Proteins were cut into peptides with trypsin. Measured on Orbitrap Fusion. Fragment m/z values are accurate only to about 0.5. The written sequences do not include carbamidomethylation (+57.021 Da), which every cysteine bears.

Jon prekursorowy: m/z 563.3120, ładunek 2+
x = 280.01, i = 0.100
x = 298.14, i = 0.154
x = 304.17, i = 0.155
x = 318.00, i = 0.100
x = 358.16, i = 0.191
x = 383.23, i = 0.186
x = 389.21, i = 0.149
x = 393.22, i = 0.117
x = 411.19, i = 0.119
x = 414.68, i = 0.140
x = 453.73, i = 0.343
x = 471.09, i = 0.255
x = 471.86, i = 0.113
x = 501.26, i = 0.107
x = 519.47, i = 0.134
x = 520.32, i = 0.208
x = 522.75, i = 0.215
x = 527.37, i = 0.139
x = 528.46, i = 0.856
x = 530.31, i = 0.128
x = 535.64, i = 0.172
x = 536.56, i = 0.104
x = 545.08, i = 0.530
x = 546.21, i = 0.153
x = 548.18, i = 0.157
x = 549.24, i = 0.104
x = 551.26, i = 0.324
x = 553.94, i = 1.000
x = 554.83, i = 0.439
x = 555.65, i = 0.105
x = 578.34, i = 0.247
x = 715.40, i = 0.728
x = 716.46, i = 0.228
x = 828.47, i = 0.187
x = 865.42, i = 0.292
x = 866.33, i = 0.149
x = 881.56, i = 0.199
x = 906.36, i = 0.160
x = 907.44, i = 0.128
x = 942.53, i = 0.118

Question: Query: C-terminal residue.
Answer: R = arginine.

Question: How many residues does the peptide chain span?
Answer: Its length is 10 residues.

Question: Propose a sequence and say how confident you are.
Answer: SPLIHNAAFR
Conf.: secure, 99%

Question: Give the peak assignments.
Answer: 578.34: y5; 715.40: y6; 828.47: y7; 298.14: b3; 411.19: b4; 304.17: y2-H2O; 530.31: b5-H2O; 383.23: a4; 393.22: y3 or b4-H2O; 553.94: p-H2O(2+); 716.46: y6+i

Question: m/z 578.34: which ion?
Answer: The peak at m/z 578.34 is the ion y5, which here means the last 5 residues (NAAFR), charge 1+.

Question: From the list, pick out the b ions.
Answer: b3 and b4.

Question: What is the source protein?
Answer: shikimate dehydrogenase (NADP(+)) (KP509_02G050600, A0A8T2VDG0), residues 252 to 261.